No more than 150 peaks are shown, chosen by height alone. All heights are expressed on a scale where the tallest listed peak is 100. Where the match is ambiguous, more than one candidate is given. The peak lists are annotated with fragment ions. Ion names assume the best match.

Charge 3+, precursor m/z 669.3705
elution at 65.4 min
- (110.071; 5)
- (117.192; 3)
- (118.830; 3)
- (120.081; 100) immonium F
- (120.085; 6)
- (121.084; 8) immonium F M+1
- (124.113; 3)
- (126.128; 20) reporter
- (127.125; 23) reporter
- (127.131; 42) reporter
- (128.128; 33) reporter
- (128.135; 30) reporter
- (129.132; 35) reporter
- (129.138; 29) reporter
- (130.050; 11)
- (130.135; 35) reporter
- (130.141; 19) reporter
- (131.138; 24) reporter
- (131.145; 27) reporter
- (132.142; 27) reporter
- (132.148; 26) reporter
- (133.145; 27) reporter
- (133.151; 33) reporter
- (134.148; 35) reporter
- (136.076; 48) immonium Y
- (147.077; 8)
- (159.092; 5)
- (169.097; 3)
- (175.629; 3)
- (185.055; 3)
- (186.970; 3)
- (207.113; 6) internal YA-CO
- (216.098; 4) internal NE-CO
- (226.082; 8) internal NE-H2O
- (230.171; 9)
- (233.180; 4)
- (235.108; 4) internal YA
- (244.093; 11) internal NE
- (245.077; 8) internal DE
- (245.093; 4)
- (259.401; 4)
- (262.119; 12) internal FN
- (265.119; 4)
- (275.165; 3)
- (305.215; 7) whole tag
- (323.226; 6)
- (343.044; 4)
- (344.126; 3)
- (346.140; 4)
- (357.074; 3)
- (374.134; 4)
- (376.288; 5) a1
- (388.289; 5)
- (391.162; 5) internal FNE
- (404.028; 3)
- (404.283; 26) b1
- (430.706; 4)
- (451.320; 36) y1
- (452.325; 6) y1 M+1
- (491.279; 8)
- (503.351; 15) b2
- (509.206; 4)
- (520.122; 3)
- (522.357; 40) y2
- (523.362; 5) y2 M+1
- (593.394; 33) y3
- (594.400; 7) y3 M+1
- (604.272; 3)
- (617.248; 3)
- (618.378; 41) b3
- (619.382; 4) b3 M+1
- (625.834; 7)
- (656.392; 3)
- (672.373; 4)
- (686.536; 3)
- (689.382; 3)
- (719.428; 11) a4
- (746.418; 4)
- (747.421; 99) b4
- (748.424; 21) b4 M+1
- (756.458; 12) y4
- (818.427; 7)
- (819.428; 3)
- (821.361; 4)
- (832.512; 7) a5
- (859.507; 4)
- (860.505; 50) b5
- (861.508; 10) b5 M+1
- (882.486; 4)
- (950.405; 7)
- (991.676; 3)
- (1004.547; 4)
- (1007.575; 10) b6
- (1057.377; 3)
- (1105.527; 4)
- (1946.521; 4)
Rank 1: (tmtpro)-VVDEIFNEYAAK(tmtpro) (prob. 99%)
PTMs: a TMTpro tag on the N-terminus and a TMTpro tag on K12
Chemical formula: C80[13C]14H146N16[15N]4O27
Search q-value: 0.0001
Taxon: Homo sapiens
Observed mass: 2005.090 Da
Cleavage: one end was not made by the enzyme
Order not fixed by the main ion series: N7-E8

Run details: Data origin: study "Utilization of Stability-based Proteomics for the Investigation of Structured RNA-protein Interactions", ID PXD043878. The biological material was derived from Homo sapiens. Experimental condition: strain: LNCaP; material: nuclear lysate. The protease used was trypsin. Acquisition: HCD on Orbitrap Exploris 480.